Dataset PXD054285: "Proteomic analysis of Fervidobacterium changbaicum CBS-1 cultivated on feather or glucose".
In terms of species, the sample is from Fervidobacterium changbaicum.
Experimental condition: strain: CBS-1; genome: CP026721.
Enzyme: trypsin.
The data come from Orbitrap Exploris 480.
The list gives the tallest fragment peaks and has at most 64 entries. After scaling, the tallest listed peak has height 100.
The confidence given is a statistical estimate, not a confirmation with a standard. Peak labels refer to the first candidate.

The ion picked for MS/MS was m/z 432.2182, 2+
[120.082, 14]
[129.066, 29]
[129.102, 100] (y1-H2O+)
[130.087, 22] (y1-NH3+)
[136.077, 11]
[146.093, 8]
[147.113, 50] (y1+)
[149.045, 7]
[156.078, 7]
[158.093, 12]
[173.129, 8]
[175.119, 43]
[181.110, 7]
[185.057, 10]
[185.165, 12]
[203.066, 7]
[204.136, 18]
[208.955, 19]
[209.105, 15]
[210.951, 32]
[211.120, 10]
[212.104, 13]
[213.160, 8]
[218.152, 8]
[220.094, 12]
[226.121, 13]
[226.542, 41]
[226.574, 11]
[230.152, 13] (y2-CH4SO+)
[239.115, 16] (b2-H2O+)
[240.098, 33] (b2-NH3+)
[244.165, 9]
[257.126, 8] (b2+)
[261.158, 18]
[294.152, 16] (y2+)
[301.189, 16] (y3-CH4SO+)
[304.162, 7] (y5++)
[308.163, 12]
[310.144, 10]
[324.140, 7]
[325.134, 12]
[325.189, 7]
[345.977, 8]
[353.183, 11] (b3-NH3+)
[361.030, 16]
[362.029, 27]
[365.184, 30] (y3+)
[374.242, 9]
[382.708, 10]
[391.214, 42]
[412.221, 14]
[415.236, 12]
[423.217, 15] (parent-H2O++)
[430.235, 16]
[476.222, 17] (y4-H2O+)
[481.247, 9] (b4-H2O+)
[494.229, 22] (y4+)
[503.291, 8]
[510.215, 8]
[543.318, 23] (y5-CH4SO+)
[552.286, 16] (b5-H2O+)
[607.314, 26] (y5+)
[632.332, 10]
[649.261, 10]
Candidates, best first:
  QQIEAM(ox)K - 0.99
Modified residues: oxidation on M6
Formula: C35H62N10O13S
Bonds covered: 5 of 6
Protein: Pyruvate synthase subunit PorA (porA, A0ABX5QS07)
Measured neutral mass: 862.422 Da
Order taken from the database: none